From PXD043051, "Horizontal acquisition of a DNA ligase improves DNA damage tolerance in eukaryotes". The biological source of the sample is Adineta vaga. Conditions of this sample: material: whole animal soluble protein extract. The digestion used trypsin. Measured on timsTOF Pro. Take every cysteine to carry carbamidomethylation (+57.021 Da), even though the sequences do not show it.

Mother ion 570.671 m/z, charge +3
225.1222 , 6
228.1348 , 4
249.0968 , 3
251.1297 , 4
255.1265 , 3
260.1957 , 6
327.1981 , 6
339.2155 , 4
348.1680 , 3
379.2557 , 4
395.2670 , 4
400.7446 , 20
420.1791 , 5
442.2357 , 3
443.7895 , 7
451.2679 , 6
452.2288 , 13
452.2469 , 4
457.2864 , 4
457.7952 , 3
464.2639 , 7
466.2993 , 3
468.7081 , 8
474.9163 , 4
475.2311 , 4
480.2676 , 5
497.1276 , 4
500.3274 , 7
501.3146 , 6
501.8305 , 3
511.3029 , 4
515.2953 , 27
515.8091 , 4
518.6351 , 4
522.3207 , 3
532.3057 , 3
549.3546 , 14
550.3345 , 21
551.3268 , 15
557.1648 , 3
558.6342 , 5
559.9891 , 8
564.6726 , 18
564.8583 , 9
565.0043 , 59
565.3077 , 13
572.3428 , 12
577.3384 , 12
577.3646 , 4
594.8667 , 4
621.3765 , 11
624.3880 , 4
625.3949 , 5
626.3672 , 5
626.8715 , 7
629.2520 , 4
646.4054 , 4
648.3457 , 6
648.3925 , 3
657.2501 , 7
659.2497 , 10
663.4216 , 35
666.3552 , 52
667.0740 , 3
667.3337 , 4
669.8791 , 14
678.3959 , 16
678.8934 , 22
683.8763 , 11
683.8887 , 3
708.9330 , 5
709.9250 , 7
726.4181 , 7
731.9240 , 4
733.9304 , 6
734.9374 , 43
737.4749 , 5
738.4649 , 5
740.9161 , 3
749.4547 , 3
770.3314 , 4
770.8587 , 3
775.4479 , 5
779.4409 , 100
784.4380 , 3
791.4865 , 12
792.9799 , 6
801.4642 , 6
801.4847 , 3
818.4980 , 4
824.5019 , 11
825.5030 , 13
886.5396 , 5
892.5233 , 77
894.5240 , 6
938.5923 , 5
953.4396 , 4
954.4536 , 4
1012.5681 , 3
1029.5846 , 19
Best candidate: QLLNVLHIITLYNR
Conf.: 99%
Modifications: none; Molecular formula: C79H132N22O20; Intensity explained: 63%; Backbone bonds with an ion: 10 of 13; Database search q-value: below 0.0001; Stretches of unproven order: V5-L6, Y12-R14
Ions assigned: 225.1222 b2-NH3, 228.1348 int LN, 400.7446 b7-H2O++, 451.2679 b4-H2O, 452.2288 y3, 452.2469 b4-NH3, 457.2864 b8-H2O++, 464.2639 int NVLH, 515.2953 y8++, 550.3345 b5-H2O, 551.3268 b5-NH3, 564.6726 prec-H2O+++, 565.0043 prec-NH3+++, 565.3077 y4, 621.3765 y10++, 648.3457 y5-H2O, 663.4216 b6-H2O, 666.3552 y5, 669.8791 y11-NH3++, 678.3959 y11++, 678.8934 y11++ isotope, 726.4181 y12-NH3++, 734.9374 y12++, 779.4409 y6, 791.4865 y13++, 801.4642 b7-NH3, 818.4980 b7, 892.5233 y7, 1012.5681 y8-NH3, 1029.5846 y8